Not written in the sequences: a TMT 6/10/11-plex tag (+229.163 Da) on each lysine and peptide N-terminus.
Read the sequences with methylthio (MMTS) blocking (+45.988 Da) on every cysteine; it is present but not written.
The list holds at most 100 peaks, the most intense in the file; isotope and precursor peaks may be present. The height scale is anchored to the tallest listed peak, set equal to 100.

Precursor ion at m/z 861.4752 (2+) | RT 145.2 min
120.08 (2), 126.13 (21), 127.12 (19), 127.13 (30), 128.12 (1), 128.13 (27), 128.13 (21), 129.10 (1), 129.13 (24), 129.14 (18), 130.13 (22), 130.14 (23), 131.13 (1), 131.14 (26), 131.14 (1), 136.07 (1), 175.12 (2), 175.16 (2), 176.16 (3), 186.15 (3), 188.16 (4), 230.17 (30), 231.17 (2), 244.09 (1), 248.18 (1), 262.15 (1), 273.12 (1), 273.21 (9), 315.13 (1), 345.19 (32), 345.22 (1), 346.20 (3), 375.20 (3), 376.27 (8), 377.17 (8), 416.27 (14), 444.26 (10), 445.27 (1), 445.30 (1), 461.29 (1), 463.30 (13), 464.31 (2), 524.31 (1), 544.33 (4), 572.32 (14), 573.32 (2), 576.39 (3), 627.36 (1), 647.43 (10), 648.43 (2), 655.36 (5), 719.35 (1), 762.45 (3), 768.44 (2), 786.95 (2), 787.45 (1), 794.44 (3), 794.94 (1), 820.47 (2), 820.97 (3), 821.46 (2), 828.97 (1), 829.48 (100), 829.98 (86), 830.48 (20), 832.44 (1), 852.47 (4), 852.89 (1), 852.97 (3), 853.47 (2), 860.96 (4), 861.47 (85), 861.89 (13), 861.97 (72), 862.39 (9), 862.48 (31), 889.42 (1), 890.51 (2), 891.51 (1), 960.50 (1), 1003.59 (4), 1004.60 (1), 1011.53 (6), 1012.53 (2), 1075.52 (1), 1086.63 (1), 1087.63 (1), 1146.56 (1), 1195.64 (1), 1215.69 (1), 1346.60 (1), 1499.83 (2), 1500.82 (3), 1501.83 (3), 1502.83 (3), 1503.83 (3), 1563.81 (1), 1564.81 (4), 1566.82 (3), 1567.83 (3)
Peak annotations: 376.27 = y1 +K; 463.30 = y2 +S; 576.39 = y3 +I; 647.43 = y4 +A; 762.45 = y5 +D; 890.51 = y6 +Q; 1003.59 = y7 +L; 345.19 = b1 +D; 444.26 = b2 +V; 572.32 = b3 +Q; 719.35 = b4 +M(+15.99); 832.44 = b5 +L; 960.50 = b6 +Q; 1075.52 = b7 +D; 1146.56 = b8 +A; 445.30 = y2-H2O; 1086.63 = y8-CH4SO; 655.36 = b4-CH4SO; 768.44 = b5-CH4SO; 1011.53 = b7-CH4SO; 1195.64 = b9-CH4SO; 416.27 = a2; 544.33 = a3; 829.48 = precursor-CH4SO 2+; 852.47 = precursor-H2O 2+; 861.47 = precursor 2+; 315.13 = int. QDA; 230.17 = intact tag; 126.13 = reporter ion; 127.12 = reporter ion; 127.13 = reporter ion; 128.12 = reporter ion; 128.13 = reporter ion; 128.13 = reporter ion; 129.13 = reporter ion; 129.14 = reporter ion; 130.13 = reporter ion; 130.14 = reporter ion; 131.13 = reporter ion; 131.14 = reporter ion; 131.14 = reporter ion; 231.17 = intact tag isotope; 346.20 = b1 isotope; 445.27 = b2 isotope; 464.31 = y2 isotope; 573.32 = b3 isotope; 648.43 = y4 isotope; 829.98 = precursor-CH4SO 2+ isotope; 830.48 = precursor-CH4SO 2+ 2nd isotope; 852.97 = precursor-H2O 2+ isotope; 853.47 = precursor-H2O 2+ 2nd isotope; 861.97 = precursor 2+ isotope; 862.48 = precursor 2+ 2nd isotope; 891.51 = y6 isotope; 1004.60 = y7 isotope; 1012.53 = b7-CH4SO isotope; 1087.63 = y8-CH4SO isotope
Peptide call: DVQM(+15.99)LQDAISK [near certain]
Modifications: oxidation on M4
Calculated mass: 1720.9435 Da
Matched intensity: 87%
Order taken from the database: none

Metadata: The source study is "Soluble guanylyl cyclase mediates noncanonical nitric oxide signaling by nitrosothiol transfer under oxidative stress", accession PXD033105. The study's record names Mus musculus and Rattus norvegicus. Proteolytic enzyme: trypsin. MS used: Q Exactive HF.